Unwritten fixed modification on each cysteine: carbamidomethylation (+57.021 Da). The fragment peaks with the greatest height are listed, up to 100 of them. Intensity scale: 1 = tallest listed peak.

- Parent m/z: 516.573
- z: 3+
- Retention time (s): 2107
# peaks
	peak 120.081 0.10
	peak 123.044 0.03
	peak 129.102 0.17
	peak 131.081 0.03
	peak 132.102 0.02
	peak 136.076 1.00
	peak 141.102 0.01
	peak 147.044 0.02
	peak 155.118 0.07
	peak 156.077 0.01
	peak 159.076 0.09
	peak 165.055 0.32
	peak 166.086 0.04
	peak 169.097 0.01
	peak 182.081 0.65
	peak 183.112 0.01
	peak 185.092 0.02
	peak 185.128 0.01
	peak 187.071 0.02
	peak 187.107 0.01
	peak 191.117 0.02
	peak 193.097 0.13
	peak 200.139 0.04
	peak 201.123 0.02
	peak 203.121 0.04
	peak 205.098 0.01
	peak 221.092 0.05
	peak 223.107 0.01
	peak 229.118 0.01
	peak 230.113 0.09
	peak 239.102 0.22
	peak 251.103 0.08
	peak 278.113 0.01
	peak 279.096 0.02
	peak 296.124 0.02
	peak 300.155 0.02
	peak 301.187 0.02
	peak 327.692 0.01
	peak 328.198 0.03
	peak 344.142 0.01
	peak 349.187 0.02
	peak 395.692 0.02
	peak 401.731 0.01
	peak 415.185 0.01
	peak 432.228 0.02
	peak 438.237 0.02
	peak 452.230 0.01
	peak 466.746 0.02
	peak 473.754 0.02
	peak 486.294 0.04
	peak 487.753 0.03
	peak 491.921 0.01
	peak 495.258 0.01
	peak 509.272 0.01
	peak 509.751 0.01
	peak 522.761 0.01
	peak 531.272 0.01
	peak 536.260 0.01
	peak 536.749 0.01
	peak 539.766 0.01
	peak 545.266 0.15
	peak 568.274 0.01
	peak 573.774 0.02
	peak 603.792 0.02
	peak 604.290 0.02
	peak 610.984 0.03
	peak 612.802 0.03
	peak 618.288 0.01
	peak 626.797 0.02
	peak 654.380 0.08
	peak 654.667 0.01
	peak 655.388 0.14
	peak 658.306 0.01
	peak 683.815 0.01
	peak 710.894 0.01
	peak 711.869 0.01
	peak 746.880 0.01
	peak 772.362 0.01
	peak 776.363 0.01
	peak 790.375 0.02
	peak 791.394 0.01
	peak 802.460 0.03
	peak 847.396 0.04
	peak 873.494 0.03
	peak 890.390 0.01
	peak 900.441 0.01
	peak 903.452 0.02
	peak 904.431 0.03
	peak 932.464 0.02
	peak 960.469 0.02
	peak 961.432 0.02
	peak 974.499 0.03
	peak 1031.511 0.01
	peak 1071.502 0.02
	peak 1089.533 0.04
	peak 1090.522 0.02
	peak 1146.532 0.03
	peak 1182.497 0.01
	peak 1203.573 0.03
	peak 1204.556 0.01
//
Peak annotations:
182.081  y1
239.102  y2
296.124  y3
200.139  b2
301.187  b3
432.228  b4
790.375  b7
395.692  b7²⁺
903.452  b8
452.230  b8²⁺
974.499  b9
487.753  b9²⁺
1089.533  b10
545.266  b10²⁺
626.797  b11²⁺
683.815  b13²⁺
221.092  y2-H2O
278.113  y3-H2O
183.112  b2-NH3
772.362  b7-H2O
536.260  b10-H2O²⁺
536.749  b10-NH3²⁺
618.288  b11-NH3²⁺
159.076  int AD-CO
185.128  int LA
187.071  int AD
201.123  int DL-CO
229.118  int DL
251.103  int DY-CO
279.096  int DY
300.155  int DLA
344.142  int DDL
415.185  int DDLA
136.076  imm Y
First choice: KATMKDDLADYGGY, confident, 99%
Chemical formula: C67H102N16O24S
Monoisotopic mass: 1546.6974 Da
Share of listed intensity explained: 56%
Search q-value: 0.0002
Protein: Eukaryotic translation initiation factor 3 subunit J (EIF3J, O75822)
Location: 233-246
Organism: Homo sapiens
Measured neutral mass: 1546.697 Da

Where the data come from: The biological source of the sample is Homo sapiens. Recorded for this sample: strain: HEK 293T; extract: chymotrypsin digest. The protease here was chymotrypsin. These are HCD spectra acquired on Q Exactive.